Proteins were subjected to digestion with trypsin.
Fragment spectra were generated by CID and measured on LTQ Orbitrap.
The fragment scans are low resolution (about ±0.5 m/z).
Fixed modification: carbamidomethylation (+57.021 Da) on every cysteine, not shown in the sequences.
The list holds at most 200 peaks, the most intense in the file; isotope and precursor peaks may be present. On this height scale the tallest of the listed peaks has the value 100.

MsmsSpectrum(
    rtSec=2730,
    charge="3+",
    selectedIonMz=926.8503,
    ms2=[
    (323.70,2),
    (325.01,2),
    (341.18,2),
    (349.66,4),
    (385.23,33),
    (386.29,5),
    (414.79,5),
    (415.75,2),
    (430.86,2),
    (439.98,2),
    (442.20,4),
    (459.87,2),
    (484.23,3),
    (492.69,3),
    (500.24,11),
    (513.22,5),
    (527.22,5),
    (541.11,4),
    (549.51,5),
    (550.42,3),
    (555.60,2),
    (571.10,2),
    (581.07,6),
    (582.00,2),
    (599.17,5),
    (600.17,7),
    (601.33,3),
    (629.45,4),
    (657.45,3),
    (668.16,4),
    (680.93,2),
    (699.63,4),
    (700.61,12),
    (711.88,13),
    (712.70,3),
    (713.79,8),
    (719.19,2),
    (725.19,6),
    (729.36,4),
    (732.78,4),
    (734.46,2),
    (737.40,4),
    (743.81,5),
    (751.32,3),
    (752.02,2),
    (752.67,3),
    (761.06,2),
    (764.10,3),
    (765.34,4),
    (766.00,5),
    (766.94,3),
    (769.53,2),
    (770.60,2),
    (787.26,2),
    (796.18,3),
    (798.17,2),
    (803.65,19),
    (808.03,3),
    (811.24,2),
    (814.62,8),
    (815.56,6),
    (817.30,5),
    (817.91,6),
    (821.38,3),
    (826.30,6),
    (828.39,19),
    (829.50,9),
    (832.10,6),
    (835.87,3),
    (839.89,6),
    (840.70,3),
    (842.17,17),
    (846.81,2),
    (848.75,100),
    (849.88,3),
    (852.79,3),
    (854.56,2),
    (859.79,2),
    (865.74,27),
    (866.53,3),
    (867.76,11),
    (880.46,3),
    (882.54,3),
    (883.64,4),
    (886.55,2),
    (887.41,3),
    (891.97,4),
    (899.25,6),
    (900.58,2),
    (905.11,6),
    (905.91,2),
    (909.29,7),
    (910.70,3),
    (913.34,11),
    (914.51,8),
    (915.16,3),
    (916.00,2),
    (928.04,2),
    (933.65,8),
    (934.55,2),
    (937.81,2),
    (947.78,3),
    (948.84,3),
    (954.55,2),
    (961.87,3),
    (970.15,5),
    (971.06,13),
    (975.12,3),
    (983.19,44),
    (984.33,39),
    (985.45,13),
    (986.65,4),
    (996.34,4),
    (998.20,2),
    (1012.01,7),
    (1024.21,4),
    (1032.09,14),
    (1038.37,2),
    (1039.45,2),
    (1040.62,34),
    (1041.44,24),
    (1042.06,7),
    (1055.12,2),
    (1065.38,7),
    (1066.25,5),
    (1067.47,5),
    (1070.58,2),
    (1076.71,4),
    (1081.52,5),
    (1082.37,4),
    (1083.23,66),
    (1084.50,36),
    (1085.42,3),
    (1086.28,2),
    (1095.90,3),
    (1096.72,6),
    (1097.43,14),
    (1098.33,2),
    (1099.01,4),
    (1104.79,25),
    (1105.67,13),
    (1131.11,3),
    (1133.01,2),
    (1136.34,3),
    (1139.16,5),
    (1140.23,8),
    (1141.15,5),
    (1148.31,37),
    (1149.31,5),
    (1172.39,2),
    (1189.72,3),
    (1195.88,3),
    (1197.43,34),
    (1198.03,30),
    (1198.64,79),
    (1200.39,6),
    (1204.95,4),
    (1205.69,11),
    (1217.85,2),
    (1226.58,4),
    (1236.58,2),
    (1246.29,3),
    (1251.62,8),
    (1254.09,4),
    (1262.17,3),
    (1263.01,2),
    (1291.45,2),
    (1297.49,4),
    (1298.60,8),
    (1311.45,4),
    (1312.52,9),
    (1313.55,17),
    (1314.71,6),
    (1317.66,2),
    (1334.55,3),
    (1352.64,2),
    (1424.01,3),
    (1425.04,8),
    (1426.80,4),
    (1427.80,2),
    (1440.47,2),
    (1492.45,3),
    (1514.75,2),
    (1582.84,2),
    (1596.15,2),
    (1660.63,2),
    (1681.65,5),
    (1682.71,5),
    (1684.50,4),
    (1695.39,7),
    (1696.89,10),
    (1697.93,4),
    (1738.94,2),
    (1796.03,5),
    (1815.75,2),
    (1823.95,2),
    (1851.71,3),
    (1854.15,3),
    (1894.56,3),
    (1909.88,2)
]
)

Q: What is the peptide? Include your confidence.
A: {"AIADLSKDVGIPATISELGVKAEDIPR": "99%"}

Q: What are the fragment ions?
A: {"385.23": "y3", "500.24": "y4", "828.39": "y7", "1097.43": "y10", "1226.58": "y11", "1313.55": "y12", "1426.80": "y13", "848.75": "y16^2+", "933.65": "y18^2+", "983.19": "y19^2+", "1040.62": "y20^2+", "1104.79": "y21^2+", "1148.31": "y22^2+", "803.65": "y23^3+", "865.74": "y25^3+", "484.23": "b5", "571.10": "b6", "913.34": "b9", "1083.23": "b11", "1251.62": "b13", "1352.64": "b14", "1140.23": "b23^2+", "1197.43": "b24^2+", "386.29": "y3 isotope", "829.50": "y7 isotope", "1098.33": "y10 isotope", "1314.71": "y12 isotope", "1427.80": "y13 isotope"}

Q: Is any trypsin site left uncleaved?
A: 2 skipped, after K7 and K21.

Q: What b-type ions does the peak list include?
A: b5, b6, b9, b11, b13, b14, b23 and b24.

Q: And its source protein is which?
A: Lactaldehyde reductase (C8U37_110110, A0A2T5IK45), residues 326 to 352.